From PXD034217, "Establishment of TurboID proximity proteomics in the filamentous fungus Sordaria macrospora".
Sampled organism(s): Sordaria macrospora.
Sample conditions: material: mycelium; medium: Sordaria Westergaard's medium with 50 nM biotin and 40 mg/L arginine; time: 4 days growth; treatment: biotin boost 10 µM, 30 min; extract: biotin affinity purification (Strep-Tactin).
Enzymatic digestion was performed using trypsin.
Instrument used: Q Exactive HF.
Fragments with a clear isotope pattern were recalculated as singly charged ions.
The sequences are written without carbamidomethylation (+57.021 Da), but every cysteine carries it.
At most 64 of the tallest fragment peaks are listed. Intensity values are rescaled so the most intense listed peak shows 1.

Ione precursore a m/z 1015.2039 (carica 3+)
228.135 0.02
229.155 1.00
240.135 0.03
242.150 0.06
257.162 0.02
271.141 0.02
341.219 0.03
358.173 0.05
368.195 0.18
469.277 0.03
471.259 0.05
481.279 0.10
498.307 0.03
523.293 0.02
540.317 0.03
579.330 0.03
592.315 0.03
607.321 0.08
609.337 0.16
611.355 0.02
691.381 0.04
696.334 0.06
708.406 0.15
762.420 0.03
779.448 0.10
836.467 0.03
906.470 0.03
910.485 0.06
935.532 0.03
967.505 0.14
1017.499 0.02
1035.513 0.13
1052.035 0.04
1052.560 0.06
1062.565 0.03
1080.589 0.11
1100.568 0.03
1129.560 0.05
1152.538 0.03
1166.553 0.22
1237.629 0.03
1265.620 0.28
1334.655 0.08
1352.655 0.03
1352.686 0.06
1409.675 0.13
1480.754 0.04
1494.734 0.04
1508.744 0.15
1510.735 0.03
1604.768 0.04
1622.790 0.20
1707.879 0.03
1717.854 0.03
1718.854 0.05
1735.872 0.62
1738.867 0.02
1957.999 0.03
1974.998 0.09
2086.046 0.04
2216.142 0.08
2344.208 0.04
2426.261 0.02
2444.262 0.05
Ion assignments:
int. QV	228.14
y2	229.16
int. PAA	240.14
b2	242.15
int. GVN	271.14
b3	341.22
int. SGVN	358.17
int. PAAQ	368.20
int. QLQV	469.28
int. PAAQL	481.28
a5	579.33
b5	607.32
int. PAAQLQ	609.34
b13-H2O²⁺	696.33
b8	906.47
b9-H2O	1017.50
b9	1035.51
b20²⁺	1052.04
b10	1166.55
a11	1237.63
b11	1265.62
b12-H2O	1334.66
b12	1352.66
b13	1409.68
a14	1480.75
b14	1508.74
b15-H2O	1604.77
b15	1622.79
a16	1707.88
b16-H2O	1717.85
b16-NH3	1718.85
b16	1735.87
b19	1975.00
b20-NH3	2086.05
b21	2216.14
b22	2344.21
b23-NH3	2426.26
Putative peptide: LQVEHPTTEMVSGVNLPAAQLQVAMGIPL
How sure: 99%
Modified residues: none; Formula: C134H223N35O41S2; Theoretical neutral mass: 3042.5882 Da; Matched intensity: 76%; Cleavages seen: 17 of 28; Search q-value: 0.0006